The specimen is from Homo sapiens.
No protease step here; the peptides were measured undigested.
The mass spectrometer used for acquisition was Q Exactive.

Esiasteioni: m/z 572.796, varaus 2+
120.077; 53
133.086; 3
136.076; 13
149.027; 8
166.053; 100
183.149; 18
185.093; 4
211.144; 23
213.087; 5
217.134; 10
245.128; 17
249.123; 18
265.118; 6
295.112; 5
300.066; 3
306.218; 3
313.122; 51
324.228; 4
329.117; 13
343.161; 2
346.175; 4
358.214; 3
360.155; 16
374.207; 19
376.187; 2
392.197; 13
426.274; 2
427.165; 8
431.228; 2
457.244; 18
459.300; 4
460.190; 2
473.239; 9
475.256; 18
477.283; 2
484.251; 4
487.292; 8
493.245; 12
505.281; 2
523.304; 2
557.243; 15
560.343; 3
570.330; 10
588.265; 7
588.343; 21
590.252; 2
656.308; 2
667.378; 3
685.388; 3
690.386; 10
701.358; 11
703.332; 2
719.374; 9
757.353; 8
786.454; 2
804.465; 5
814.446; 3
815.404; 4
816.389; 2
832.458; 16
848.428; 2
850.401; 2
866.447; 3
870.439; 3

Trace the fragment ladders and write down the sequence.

The 2+ precursor ion, m/z 572.796, has neutral mass 1143.577 Da.

y series, C-terminal end first, starting from the mass of water plus a proton (19.018):
y1 166.053: +147.035 = M(+15.99)
y2 313.122: +147.069 = F
y3 460.190: +147.068 = F
y4 557.243: +97.053 = P
The whole peptide (MH+) lies 587.34 above the last y ion, matching a stretch of undetermined residues

b series | from N-terminus | start H+ (1.007):
b2 211.144: +210.137 = perhaps L/I + P (order unknown)
b3 324.228: +113.084 = L/I
b4 487.292: +163.064 = Y
b5 588.343: +101.051 = T
b6 685.388: +97.045 = P
b7 832.458: +147.070 = F
What remains between the final b ion and the whole peptide (MH+, less water)? 294.12 = perhaps F + M(+15.99), or M + Y (order unknown)

These singly charged ions give only part of the sequence: {210.137}LYTPFFM[Oxidation]. Mass does not tell L from I, so L stands for either.

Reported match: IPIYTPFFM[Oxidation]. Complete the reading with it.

The gap of 210.137 is IP, calculated 210.137.
Whole peptide: calculated 1143.567 Da, measured 1143.577.

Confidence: 0.99
Marked peaks:
mz,ion
136.076,immonium Y
166.053,y1
183.149,a2
211.144,b2
217.134,int(PF-CO)
245.128,int(PF)
249.123,y2-CH4SO
265.118,int(YT)
295.112,y2-H2O
306.218,b3-H2O
313.122,y2
324.228,b3
346.175,int(TPF)
374.207,int(PIY)
392.197,int(PFF)
460.190,y3
475.256,int(PIYT)
487.292,b4
493.245,y4-CH4SO
557.243,y4
560.343,a5
570.330,b5-H2O
588.343,b5
667.378,b6-H2O
685.388,b6
719.374,int(PIYTPF)
757.353,y6-CH4SO
804.465,a7
814.446,b7-H2O
832.458,b7
870.439,y7-CH4SO